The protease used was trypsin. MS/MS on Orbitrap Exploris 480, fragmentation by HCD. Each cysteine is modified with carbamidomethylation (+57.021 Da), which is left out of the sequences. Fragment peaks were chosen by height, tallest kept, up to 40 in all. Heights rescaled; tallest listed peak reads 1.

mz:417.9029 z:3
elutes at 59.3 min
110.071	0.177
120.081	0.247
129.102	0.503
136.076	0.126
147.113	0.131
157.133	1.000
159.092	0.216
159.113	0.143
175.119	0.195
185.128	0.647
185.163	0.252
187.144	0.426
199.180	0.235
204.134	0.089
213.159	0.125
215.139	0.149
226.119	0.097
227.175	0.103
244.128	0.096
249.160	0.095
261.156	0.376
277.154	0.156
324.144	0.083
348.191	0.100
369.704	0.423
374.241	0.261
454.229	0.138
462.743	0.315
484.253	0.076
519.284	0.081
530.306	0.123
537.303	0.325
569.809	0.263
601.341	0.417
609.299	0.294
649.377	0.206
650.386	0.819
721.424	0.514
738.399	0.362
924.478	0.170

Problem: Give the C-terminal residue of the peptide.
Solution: Arginine [R].

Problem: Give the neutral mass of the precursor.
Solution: The m/z less the proton mass (1.00728), all multiplied by 3, is 1250.687 Da.

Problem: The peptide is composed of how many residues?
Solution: 10 residues in total.

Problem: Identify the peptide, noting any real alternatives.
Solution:
1. ITIWHALNQR (99%)

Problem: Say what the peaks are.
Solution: {"a2": 187.144, "y6++": 369.704, "y5": 601.341, "y6": 738.399, "y7++": 462.743, "y9++": 569.809, "W immonium": 159.092, "y1": 175.119, "H immonium": 110.071, "y7": 924.478, "b2": 215.139, "y7-NH3++": 454.229, "y4": 530.306, "y8++": 519.284}

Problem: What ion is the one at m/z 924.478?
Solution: That's y7 at m/z 924.478, in other words the last 7 residues (WHALNQR), charge 1+.

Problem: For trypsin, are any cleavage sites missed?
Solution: It has none.

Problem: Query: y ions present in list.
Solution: y1, y4, y5, y6, y7, y8 and y9.